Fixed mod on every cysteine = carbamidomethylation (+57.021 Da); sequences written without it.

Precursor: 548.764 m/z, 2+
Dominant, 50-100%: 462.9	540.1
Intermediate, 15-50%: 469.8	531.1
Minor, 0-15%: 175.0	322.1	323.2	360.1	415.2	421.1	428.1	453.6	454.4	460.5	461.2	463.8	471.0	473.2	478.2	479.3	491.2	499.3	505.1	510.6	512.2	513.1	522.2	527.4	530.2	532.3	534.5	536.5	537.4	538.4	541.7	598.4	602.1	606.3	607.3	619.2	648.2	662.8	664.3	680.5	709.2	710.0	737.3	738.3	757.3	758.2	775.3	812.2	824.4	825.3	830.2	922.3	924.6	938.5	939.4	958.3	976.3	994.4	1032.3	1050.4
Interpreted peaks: {"322.1": "y2+", "478.2": "y4+", "606.3": "y5+", "737.3": "y6+", "824.4": "y7+", "938.5": "y8+", "469.8": "y8++", "360.1": "b4+", "491.2": "b5+", "619.2": "b6+", "775.3": "b8+", "473.2": "b5-H2O+", "758.2": "b8-NH3+", "540.1": "parent-H2O++", "479.3": "y4+ M+1", "607.3": "y5+ M+1", "738.3": "y6+ M+1", "825.3": "y7+ M+1", "939.4": "y8+ M+1"}
Best match: SANSMQGVFR, 99%
Calculated mass: 1095.5131 Da | Intensity explained: 48% | Bonds covered: 6 of 9 | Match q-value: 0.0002 | From protein: HSA domain-containing protein (CHLRE_13g605800v5, A0A2K3D1G2) | Residues: 399-408 | Taxon: Chlamydomonas reinhardtii | Residues whose order the peaks leave open: S1-A2, G7-V8, F9-R10

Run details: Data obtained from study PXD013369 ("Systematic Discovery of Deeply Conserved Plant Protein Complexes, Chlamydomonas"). The analysed material came from Chlamydomonas reinhardtii. The enzyme used for digestion was trypsin. Expect fragment mass errors of up to 0.5 m/z.